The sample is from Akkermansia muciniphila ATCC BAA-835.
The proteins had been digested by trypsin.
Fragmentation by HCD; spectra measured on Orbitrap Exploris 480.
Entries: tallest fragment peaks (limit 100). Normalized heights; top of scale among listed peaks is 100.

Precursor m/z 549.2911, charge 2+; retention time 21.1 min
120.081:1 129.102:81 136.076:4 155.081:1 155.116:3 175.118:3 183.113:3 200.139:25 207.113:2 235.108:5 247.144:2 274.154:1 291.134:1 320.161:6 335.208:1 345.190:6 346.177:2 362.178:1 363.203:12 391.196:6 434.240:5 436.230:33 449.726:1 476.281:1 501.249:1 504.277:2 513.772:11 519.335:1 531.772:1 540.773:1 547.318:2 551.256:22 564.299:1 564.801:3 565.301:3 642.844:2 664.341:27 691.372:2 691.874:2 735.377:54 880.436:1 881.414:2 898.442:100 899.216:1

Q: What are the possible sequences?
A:
1. AKYAIN[+0.9840]GFGR (prob. 0.99)

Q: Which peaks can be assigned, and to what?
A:
120.081: imm(F)
136.076: imm(Y)
175.118: y1
183.113: b2-17
200.139: b2
207.113: internal YA-28
235.108: internal YA
335.208: a3
345.190: b3-18
346.177: b3-17
362.178: y3-17
363.203: b3
434.240: b4
436.230: y4
449.726: y8(2+)
513.772: y9(2+)
540.773: p-17(2+)
547.318: b5
551.256: y5
664.341: y6
735.377: y7
881.414: y8-17
898.442: y8